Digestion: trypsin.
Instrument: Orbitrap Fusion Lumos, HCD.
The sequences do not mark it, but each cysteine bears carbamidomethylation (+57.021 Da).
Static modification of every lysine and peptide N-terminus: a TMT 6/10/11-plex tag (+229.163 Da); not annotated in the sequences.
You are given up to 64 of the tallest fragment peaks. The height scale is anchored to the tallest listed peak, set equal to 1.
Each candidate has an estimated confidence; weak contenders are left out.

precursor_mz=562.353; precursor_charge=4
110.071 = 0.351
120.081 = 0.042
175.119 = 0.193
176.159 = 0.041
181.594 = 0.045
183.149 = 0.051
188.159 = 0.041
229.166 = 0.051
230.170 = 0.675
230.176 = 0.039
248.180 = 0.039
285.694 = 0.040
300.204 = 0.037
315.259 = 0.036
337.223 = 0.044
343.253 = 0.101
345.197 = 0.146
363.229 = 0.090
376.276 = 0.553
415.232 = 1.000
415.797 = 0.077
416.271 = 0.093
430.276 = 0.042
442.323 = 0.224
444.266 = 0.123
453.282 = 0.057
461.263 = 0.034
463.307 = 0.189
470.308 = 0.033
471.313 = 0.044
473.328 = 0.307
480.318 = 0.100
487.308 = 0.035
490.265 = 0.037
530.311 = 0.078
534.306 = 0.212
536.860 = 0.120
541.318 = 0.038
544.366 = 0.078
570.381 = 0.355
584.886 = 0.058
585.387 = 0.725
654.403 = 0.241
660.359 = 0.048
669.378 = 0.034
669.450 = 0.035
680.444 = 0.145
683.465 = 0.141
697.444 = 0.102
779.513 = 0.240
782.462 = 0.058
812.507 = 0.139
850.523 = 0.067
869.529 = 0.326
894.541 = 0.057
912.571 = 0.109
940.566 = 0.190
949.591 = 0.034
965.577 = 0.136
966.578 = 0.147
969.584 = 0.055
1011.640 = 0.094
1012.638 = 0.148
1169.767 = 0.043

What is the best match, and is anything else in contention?
LVQLEGAHPLEKPK [confident]

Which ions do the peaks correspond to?
585.387  y6 2+
230.170  tag ion
376.276  y1
570.381  b3
110.071  imm(H)
869.529  b6
473.328  y2
442.323  b2
940.566  b7
683.465  b4
812.507  b5
536.860  y5 2+
912.571  a7
697.444  int. PLEK
343.253  b1
480.318  y4 2+
530.311  b8-H2O 2+
415.797  y3 2+
782.462  y10 2+
471.313  y4-H2O 2+
1169.767  y6
315.259  a1
487.308  int. EK

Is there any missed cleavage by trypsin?
No site was missed.

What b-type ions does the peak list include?
b1, b2, b3, b4, b5, b6 and b7.